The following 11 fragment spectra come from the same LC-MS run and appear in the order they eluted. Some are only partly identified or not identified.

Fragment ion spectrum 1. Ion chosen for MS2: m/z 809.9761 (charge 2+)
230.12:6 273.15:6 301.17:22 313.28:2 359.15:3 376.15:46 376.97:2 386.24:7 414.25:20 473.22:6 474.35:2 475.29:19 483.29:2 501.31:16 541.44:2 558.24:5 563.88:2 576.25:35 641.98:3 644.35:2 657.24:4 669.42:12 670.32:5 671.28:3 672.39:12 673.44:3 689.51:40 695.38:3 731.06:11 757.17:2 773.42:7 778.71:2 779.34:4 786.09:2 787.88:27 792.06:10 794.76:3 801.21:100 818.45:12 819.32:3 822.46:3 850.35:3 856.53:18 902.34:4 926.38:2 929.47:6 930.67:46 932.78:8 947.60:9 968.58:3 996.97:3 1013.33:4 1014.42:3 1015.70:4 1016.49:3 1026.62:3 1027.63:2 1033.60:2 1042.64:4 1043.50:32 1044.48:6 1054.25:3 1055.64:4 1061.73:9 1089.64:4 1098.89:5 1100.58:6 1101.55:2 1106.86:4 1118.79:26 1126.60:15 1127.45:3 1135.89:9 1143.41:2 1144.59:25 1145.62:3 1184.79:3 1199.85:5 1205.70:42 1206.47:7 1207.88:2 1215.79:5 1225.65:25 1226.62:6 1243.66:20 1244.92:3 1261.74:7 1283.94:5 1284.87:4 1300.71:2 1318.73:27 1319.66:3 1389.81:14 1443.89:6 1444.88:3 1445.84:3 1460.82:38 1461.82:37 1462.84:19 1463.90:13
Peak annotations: [(273.15, "a1"), (301.17, "b1"), (376.15, "y1"), (376.97, "y1 isotope"), (386.24, "a2"), (414.25, "b2"), (473.22, "a3"), (475.29, "y2"), (483.29, "b3-H2O"), (501.31, "b3"), (558.24, "b4"), (576.25, "y3"), (644.35, "a5"), (672.39, "b5"), (673.44, "b5 isotope"), (689.51, "y4"), (773.42, "a6"), (801.21, "precursor-H2O^2+"), (818.45, "y5"), (819.32, "y5 isotope"), (929.47, "y6-H2O"), (947.60, "y6"), (1043.50, "b8"), (1061.73, "y7"), (1100.58, "y8-H2O"), (1118.79, "y8"), (1126.60, "b9-H2O"), (1127.45, "b9-H2O isotope"), (1144.59, "b9"), (1145.62, "b9 isotope"), (1205.70, "y9"), (1225.65, "b10-H2O"), (1243.66, "b10"), (1300.71, "y10-H2O"), (1318.73, "y10"), (1319.66, "y10 isotope")]
Match: (tmt)-ALSGNEELTVK(tmt) [secure, 99%]

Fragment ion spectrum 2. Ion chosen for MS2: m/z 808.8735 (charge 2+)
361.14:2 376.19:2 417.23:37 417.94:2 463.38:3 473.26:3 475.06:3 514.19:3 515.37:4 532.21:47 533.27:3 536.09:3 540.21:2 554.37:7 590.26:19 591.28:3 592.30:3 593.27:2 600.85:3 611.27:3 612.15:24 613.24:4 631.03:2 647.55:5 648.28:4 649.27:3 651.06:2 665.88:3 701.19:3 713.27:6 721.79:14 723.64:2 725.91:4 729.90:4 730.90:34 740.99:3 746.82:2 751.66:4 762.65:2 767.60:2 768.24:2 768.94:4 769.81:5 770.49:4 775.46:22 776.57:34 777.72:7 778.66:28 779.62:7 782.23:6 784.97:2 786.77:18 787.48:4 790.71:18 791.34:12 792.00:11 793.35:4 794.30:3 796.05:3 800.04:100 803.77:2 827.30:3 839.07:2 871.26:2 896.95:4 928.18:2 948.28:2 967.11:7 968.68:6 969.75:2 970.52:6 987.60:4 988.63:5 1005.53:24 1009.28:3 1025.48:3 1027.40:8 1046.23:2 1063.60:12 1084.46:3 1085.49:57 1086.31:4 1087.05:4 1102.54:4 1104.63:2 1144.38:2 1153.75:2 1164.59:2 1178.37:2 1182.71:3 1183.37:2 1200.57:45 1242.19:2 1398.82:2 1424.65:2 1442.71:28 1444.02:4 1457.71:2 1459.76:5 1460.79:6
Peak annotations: [(417.23, "y3"), (515.37, "y4-NH3"), (532.21, "y4"), (533.27, "y4 isotope"), (612.15, "b4"), (613.24, "b4 isotope"), (778.66, "y6"), (779.62, "y6 isotope"), (800.04, "precursor-H2O^2+"), (970.52, "b7"), (1005.53, "y8"), (1085.49, "b8"), (1086.31, "b8 isotope"), (1200.57, "b9"), (1424.65, "b11-H2O"), (1442.71, "b11")]
Match: (tmt)-GSTDNLMDDIER, carrying a sodium ion in place of a proton (+21.982 Da) at an undetermined site [probable, 90%]

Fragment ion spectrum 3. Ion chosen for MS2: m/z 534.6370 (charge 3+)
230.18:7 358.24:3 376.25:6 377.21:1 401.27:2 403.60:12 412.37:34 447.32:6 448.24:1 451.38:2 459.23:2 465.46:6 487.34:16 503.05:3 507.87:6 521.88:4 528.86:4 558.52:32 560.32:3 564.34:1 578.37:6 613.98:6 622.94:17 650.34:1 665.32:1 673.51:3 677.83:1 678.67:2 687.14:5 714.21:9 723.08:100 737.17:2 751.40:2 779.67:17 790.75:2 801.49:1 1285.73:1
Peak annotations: [(376.25, "y1"), (377.21, "y1 isotope"), (447.32, "y2"), (448.24, "y2 isotope"), (465.46, "b5^2+"), (487.34, "b2"), (521.88, "b6^2+"), (528.86, "precursor-H2O^3+"), (558.52, "y7^2+"), (560.32, "y3"), (578.37, "b7^2+"), (622.94, "y8^2+"), (650.34, "b3"), (673.51, "y4")]
Match: (tmt)-QEYEQLIAK(tmt) with a sodium ion in place of a proton (+21.982 Da); the site is not settled [probable, 90%]

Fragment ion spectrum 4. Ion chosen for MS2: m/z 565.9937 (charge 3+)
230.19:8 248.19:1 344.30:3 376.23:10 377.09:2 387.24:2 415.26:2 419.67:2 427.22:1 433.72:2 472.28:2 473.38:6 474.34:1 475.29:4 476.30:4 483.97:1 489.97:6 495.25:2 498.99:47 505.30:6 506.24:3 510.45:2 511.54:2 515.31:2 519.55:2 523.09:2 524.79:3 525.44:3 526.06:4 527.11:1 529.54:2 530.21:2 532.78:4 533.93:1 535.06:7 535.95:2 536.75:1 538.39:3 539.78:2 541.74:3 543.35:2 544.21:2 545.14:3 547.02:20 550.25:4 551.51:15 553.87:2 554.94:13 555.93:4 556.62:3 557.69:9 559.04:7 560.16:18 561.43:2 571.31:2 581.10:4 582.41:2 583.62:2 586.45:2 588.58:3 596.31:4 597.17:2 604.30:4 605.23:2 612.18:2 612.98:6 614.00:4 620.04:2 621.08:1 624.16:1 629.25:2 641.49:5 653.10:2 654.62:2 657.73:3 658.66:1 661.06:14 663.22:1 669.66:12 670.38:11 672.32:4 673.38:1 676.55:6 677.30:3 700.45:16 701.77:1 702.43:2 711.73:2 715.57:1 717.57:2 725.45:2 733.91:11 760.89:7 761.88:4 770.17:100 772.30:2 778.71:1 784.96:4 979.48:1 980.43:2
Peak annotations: none made
Match: no confident match

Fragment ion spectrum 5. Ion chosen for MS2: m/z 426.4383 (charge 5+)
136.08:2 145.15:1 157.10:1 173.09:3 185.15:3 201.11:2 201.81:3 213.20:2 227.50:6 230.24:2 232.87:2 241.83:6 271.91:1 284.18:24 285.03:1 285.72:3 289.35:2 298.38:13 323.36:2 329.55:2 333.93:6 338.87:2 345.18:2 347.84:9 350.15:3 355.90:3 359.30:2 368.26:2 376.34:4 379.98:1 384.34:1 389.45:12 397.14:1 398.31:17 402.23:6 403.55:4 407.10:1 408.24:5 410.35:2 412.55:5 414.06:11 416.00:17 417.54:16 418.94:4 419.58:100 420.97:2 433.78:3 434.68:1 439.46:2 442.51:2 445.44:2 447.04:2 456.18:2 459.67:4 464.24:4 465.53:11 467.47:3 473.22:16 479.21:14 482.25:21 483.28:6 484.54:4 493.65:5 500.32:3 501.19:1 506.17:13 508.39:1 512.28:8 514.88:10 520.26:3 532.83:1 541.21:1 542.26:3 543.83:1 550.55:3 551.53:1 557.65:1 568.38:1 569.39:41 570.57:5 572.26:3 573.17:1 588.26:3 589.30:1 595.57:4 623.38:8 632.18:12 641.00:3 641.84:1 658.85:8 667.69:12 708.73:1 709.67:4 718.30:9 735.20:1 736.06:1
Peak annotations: [(298.38, "b3^2+"), (345.18, "b1"), (347.84, "b4^2+"), (376.34, "y1"), (398.31, "b5^2+"), (465.53, "b10^3+"), (479.21, "y10^3+"), (482.25, "b2"), (483.28, "b2 isotope"), (588.26, "y3"), (589.30, "y3 isotope"), (632.18, "y8^2+ or b9-H2O^2+"), (667.69, "y9^2+"), (718.30, "y10^2+ or y4-NH3")]
Match: (tmt)-DHLVTAYNHLFET(-h2o)K(tmt) [favoured, 80%] / (tmt)-DHLVTAYNHLFE(-h2o)TK(tmt) [outside chance, 5%]

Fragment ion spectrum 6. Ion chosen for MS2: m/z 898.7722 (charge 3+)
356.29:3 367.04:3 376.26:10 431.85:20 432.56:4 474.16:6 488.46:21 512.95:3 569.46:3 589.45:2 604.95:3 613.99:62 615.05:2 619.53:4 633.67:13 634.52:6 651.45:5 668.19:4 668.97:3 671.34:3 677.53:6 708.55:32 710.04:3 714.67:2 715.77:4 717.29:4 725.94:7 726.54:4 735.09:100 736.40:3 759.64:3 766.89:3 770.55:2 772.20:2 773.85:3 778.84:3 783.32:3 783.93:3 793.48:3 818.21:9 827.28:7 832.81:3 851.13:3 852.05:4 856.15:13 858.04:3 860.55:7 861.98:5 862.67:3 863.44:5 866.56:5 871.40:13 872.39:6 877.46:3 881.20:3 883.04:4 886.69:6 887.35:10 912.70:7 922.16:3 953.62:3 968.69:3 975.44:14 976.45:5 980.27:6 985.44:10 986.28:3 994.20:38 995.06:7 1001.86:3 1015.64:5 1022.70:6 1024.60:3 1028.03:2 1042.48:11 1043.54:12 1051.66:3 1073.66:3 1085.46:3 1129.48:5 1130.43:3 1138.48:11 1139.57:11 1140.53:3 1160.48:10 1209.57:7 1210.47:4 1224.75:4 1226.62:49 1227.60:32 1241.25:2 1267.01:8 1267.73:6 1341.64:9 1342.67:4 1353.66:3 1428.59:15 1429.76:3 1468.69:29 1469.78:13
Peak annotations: [(376.26, "y1"), (431.85, "b5^2+"), (488.46, "b6^2+"), (613.99, "y9^2+"), (633.67, "b8^2+"), (671.34, "y10^2+"), (708.55, "y4"), (735.09, "b10^2+"), (778.84, "y12^2+"), (783.32, "b11^2+"), (860.55, "y13^2+"), (871.40, "y5"), (872.39, "y5 isotope"), (975.44, "b6"), (976.45, "b6 isotope"), (985.44, "y6"), (986.28, "y6 isotope"), (994.20, "b15^2+"), (1042.48, "y7"), (1129.48, "y8"), (1130.43, "y8 isotope"), (1138.48, "b7"), (1160.48, "b18^2+"), (1226.62, "y9"), (1227.60, "y9 isotope"), (1341.64, "y10"), (1342.67, "y10 isotope"), (1353.66, "b9"), (1428.59, "y11"), (1429.76, "y11 isotope"), (1468.69, "b10"), (1469.78, "b10 isotope")]
Match: (tmt)-HYGFQLYQSDPSGNYGGW(diox)K(tmt) [probable, 85%]

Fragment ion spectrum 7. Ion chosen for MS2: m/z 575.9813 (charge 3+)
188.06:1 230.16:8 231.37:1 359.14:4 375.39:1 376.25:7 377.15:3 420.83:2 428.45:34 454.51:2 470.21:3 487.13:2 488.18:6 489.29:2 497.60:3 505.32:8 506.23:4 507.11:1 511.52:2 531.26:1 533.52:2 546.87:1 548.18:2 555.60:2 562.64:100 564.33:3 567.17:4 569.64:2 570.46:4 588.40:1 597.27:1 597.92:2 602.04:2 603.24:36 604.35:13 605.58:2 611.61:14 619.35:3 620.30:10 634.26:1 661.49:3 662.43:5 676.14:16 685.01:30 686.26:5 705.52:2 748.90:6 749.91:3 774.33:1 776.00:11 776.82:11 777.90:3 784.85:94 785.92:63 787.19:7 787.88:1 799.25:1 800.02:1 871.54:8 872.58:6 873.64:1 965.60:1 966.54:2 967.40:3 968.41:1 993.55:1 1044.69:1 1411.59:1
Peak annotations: none made
Match: none found

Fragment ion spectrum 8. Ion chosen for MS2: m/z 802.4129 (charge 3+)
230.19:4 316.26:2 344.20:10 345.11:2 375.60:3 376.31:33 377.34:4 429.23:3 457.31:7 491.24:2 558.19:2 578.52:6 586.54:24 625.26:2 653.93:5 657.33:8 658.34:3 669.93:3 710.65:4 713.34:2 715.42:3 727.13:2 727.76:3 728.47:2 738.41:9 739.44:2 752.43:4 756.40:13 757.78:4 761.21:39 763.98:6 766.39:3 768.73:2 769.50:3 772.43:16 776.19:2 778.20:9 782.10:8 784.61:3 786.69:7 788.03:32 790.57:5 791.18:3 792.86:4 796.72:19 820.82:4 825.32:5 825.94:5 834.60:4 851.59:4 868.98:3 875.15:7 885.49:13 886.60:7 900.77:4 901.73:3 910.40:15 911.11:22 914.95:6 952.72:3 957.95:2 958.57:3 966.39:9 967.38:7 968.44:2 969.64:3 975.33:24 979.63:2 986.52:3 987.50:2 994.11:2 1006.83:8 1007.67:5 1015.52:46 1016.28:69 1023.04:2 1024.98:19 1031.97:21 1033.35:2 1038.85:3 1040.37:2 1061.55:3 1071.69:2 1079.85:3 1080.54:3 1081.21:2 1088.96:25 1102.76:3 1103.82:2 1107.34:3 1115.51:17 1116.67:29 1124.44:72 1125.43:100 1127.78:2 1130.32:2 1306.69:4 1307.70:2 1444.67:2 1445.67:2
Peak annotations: none made
Match: unassigned

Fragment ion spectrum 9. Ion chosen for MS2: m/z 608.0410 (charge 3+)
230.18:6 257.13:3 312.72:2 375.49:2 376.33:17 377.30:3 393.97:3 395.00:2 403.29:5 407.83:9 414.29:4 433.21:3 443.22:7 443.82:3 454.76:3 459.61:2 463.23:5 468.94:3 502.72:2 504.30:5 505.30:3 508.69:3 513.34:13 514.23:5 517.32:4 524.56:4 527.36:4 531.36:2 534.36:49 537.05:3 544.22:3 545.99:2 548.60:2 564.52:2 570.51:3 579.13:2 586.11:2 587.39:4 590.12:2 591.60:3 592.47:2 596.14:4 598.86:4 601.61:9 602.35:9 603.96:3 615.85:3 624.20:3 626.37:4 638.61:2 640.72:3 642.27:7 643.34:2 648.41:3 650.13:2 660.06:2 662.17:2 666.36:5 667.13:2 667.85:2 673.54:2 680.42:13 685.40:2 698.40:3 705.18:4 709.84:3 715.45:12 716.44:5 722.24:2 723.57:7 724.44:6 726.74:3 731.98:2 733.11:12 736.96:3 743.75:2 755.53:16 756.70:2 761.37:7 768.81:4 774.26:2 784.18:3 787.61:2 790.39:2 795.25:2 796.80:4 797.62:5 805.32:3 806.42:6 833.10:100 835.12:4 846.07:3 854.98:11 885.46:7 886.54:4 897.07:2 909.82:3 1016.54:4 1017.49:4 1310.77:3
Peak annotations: [(376.33, "y1"), (377.30, "y1 isotope"), (414.29, "b2"), (527.36, "b3"), (534.36, "y7^2+"), (602.35, "precursor-H2O^3+"), (626.37, "b4"), (680.42, "b10^2+"), (755.53, "b5"), (756.70, "b5 isotope")]
Match: (tmt)-ALLVEVQLLESK(tmt) plus a sodium ion in place of a proton (+21.982 Da), site not determined [probable, 90%]

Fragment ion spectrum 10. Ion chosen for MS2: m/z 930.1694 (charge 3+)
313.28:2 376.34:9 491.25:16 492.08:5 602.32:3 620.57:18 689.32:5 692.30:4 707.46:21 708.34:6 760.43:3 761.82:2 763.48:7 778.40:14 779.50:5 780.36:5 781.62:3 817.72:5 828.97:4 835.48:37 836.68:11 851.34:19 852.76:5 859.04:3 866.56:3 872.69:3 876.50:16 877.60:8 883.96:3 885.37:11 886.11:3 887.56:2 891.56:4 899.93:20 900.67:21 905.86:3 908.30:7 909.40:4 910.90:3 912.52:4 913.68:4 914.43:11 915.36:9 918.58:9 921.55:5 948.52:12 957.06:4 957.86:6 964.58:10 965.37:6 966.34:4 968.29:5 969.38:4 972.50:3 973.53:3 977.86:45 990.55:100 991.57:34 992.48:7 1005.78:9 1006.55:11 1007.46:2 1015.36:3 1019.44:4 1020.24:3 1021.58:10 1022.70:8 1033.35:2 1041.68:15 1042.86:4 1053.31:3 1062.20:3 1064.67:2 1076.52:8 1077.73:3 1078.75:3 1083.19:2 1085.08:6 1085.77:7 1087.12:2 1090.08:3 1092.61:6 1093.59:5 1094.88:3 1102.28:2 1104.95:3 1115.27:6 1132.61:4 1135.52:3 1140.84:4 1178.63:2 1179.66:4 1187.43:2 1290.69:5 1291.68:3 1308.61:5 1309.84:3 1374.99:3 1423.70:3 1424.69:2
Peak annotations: [(376.34, "y1"), (491.25, "y2"), (492.08, "y2 isotope"), (602.32, "y3-H2O"), (707.46, "y4"), (708.34, "y4 isotope"), (760.43, "y5-H2O"), (778.40, "y5"), (779.50, "y5 isotope"), (828.97, "b13^2+"), (835.48, "y6"), (851.34, "y14^2+"), (876.50, "b6"), (877.60, "b6 isotope"), (885.37, "b14^2+"), (899.93, "y15^2+"), (948.52, "y7"), (957.06, "y16^2+"), (972.50, "b7-H2O"), (977.86, "b16^2+"), (990.55, "b7"), (991.57, "b7 isotope"), (1041.68, "b18^2+"), (1085.08, "b19^2+"), (1132.61, "y9")]
Match: (tmt)-N(deam)FSAIINPPQAC(cam)ILAIGASEDK(tmt) [probable, 95%]

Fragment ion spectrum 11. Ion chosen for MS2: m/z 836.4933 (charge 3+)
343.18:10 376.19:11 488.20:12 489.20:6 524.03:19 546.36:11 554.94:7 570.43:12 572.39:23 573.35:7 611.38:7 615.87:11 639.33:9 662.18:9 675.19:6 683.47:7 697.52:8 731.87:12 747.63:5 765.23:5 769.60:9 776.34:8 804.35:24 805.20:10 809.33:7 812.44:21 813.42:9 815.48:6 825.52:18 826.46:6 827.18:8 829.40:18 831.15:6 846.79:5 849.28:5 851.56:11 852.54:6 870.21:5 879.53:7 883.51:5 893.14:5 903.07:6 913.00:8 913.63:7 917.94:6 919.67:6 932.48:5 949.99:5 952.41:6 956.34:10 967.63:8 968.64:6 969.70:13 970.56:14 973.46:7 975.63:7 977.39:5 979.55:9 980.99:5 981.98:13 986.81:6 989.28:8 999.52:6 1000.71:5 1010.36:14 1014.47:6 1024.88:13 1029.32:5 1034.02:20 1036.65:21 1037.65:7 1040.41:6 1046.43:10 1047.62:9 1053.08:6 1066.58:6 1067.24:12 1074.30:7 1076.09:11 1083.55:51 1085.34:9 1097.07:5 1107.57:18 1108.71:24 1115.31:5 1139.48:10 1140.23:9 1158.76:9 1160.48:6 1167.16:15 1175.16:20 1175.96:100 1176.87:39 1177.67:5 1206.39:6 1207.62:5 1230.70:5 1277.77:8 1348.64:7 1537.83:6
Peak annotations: none made
Match: none found

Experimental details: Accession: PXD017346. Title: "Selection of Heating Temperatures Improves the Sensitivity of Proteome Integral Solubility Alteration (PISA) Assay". The sample was taken from Homo sapiens. The study evaluates how the choice of heating temperatures affects the sensitivity of the proteome integral solubility alteration (PISA) thermal shift assay. Human cell line lysate was treated with a ligand (here 10 mM NAD) or control, heated at selected temperatures (52 and 54 °C), and the soluble fractions were compared by TMT-based quantitative proteomics. Lysates reduced (TCEP), alkylated (iodoacetamide), SP3 on-bead Lys-C/trypsin digestion, TMT labelling, pooling, high-pH reversed-phase fractionation into 24 fractions; LC-MS/MS with FAIMS on Orbitrap Fusion. Conditions of this sample: material: cell line lysate. Cleaved with trypsin. For these measurements the instrument was Orbitrap Fusion and fragmentation was done by CID. Low-resolution MS/MS; allow 0.5 m/z on fragment masses.